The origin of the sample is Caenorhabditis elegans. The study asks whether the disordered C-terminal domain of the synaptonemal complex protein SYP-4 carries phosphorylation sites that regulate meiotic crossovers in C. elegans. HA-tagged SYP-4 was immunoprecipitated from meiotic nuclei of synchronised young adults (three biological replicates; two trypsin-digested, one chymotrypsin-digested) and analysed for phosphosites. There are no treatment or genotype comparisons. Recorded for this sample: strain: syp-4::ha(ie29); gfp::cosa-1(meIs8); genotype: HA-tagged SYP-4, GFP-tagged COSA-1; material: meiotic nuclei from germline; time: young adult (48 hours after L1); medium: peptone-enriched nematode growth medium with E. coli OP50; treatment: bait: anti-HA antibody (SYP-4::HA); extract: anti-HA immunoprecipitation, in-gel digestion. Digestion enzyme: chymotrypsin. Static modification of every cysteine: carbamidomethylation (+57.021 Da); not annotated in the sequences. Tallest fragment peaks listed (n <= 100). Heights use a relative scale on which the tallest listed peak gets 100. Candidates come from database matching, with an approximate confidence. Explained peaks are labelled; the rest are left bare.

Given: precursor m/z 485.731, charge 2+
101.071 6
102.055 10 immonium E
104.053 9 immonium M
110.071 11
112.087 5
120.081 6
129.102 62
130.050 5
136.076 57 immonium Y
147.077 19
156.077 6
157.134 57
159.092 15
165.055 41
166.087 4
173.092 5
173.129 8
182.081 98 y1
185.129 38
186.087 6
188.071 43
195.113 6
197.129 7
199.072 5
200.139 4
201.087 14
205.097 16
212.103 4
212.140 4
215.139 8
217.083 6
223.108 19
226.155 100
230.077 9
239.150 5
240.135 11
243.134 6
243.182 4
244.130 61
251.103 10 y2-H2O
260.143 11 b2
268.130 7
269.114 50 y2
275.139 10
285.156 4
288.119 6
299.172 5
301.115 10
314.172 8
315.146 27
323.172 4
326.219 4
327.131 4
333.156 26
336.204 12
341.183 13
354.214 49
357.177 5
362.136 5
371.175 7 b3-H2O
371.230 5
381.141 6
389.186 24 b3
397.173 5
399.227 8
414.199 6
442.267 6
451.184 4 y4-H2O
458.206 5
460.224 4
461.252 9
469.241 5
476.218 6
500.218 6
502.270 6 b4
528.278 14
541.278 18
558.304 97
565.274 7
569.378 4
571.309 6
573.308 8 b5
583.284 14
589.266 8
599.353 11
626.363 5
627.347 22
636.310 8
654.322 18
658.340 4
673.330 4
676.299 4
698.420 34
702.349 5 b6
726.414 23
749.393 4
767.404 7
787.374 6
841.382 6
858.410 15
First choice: MKEIAESY, 99%
Modified residues: none; Share of listed intensity explained: 20%; Cleavages seen: 6 of 7; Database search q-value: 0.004; From protein: Heat shock 70 kDa protein C (hsp-3, P27420); Taxon: Caenorhabditis elegans; Neutral mass: 969.447 Da